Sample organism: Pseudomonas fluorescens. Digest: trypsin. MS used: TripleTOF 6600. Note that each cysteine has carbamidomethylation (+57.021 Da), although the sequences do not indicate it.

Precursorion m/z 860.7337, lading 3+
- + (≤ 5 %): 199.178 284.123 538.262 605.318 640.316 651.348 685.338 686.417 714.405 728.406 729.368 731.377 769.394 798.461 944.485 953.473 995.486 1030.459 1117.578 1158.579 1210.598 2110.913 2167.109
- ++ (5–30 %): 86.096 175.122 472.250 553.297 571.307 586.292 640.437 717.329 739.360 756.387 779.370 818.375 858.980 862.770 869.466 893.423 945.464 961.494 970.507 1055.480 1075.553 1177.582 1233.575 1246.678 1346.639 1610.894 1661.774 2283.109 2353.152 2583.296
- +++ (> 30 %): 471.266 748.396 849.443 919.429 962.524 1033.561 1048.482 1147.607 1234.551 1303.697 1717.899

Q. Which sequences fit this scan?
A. YKGLGEMNPDQLWETTMDPAQR (firm, 99%)

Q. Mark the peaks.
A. {"y1": 175.12, "y4": 471.27, "y5": 586.29, "y6": 717.33, "y7": 818.38, "y8": 919.43, "y9": 1048.48, "y10": 1234.55, "b7": 779.37, "b8": 893.42, "b11": 1233.58, "b12": 1346.64, "b14": 1661.77, "b18(2+)": 1055.48, "y9-H2O": 1030.46, "int DPA": 284.12, "imm(L/I)": 86.10}

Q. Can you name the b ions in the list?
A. b7, b8, b11, b12, b14 and b18.